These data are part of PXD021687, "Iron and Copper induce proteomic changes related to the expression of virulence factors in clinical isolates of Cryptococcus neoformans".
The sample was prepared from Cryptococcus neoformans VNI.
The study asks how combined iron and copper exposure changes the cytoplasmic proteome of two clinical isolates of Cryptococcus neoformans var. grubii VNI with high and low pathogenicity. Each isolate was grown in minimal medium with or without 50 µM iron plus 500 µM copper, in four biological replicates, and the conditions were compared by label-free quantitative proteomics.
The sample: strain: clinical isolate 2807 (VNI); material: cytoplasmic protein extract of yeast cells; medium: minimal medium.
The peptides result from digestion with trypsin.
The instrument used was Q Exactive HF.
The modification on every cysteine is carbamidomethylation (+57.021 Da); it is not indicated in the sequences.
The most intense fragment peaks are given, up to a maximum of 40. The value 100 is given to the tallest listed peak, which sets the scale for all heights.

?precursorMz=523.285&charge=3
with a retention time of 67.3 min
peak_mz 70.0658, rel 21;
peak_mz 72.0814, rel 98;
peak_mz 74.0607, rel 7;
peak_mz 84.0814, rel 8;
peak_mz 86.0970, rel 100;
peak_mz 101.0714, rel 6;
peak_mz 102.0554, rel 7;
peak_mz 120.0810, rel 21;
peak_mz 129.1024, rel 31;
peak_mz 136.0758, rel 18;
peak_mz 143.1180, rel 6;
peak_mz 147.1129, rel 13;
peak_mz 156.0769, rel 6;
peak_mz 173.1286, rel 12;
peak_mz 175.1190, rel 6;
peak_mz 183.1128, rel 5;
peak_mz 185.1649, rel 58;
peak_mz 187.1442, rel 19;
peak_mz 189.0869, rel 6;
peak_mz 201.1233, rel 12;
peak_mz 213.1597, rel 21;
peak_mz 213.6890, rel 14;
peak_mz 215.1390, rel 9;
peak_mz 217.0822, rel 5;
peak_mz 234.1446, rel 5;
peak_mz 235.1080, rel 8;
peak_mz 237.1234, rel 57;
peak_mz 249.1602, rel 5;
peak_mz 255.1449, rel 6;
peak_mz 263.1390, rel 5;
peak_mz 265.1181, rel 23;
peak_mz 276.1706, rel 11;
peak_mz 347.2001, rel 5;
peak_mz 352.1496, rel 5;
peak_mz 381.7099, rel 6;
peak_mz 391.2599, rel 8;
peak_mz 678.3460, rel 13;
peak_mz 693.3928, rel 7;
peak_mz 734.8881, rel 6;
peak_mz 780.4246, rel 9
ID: VLGEFKPVSYDVSK
Assignment confidence: 0.90
Modifications: none; Chemical formula: C73H114N16O22; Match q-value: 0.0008; Taxon: Cryptococcus neoformans; Residues the ladder does not order: G3-V12
Marked peaks:
* 86.0970 = Imm-L/I
* 72.0814 = Imm-V
* 185.1649 = a2
* 129.1024 = y1-H2O
* 213.1597 = b2
* 70.0658 = Imm-P
* 120.0810 = Imm-F
* 136.0758 = Imm-Y
* 147.1129 = y1
* 678.3460 = y12^2+
* 276.1706 = int. FK
* 84.0814 = Imm-K-NH3
* 102.0554 = Imm-E
* 74.0607 = y1^2+
* 734.8881 = y13^2+
* 234.1446 = y2